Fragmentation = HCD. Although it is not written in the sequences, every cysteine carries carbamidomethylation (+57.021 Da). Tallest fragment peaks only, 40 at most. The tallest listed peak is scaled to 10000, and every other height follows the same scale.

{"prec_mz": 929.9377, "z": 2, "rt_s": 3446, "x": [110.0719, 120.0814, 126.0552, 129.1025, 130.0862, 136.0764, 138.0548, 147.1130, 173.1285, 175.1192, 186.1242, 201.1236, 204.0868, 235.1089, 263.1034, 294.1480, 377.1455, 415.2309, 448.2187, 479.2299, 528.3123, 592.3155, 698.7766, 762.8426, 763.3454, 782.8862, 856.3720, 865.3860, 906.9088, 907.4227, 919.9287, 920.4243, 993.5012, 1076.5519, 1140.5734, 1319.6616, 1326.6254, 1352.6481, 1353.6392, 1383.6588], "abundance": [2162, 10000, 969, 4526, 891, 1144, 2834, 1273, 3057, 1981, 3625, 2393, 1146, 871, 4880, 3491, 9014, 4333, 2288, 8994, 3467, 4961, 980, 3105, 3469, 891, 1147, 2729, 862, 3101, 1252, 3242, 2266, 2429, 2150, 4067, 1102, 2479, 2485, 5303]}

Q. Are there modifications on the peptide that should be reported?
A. Affirmative: oxidation on M16.

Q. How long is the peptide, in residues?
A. Number of residues: 17.

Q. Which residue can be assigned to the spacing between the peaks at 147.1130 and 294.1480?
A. The difference is 147.0350, which corresponds to methionine (M) with oxidation, residue mass 147.0354.

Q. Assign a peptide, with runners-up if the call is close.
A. FDNVGGEFSNTVIGQM(ox)K
Est. probability: 99%

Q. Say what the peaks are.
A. 120.0814 (imm. F), 129.1025 (y1-H2O), 130.0862 (y1-NH3), 147.1130 (y1), 173.1285 (internal TV-CO), 201.1236 (internal TV), 235.1089 (a2), 263.1034 (b2), 294.1480 (y2), 377.1455 (b3), 415.2309 (y4-CH4SO), 479.2299 (y4), 528.3123 (y5-CH4SO), 592.3155 (y5), 993.5012 (y9), 1140.5734 (y10), 1319.6616 (y13-CH4SO), 1326.6254 (y12), 1383.6588 (y13)

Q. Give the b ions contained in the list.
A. b2 and b3.

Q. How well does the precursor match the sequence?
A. Error +2.2 ppm vs. calculated m/z 929.9356.

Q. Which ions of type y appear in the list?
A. y1, y2, y4, y5, y9, y10, y12 and y13.